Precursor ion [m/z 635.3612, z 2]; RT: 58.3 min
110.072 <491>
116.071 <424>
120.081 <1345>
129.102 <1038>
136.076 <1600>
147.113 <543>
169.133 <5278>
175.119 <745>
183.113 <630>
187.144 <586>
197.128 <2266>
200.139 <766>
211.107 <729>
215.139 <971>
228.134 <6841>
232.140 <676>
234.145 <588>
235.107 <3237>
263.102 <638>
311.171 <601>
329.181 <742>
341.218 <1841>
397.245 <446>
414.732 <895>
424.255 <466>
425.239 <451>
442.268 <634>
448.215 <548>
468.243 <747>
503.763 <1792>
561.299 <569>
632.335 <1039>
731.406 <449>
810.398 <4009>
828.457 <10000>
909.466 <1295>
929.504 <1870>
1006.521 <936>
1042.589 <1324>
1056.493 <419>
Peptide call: INLTPVAISEGR, 99%
Formula: C55H96N16O18 | Species: Myxococcus xanthus | Neutral mass: 1268.708 Da
Explained peaks:
110.072 <491> = unknown
116.071 <424> = unknown
120.081 <1345> = unknown
129.102 <1038> = unknown
136.076 <1600> = unknown
147.113 <543> = unknown
169.133 <5278> = PV-CO internal
175.119 <745> = y1
183.113 <630> = unknown
187.144 <586> = LT-CO internal
197.128 <2266> = PV internal
200.139 <766> = a2
211.107 <729> = b2-NH3
215.139 <971> = LT internal
228.134 <6841> = b2
232.140 <676> = y2
234.145 <588> = unknown
235.107 <3237> = unknown
263.102 <638> = unknown
311.171 <601> = NLT-H2O internal
329.181 <742> = NLT internal
341.218 <1841> = b3
397.245 <446> = unknown
414.732 <895> = y8 2+
424.255 <466> = b4-H2O
425.239 <451> = b4-NH3
442.268 <634> = b4
448.215 <548> = y4
468.243 <747> = unknown
503.763 <1792> = unknown
561.299 <569> = y5
632.335 <1039> = y6
731.406 <449> = y7
810.398 <4009> = unknown
828.457 <10000> = y8
909.466 <1295> = unknown
929.504 <1870> = y9
1006.521 <936> = unknown
1042.589 <1324> = y10
1056.493 <419> = unknown

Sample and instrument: Sampled organism(s): Myxococcus xanthus DK 1622. Sample conditions: strain: DK1622 derivative. Proteins were digested with trypsin. For these measurements the instrument was Q Exactive.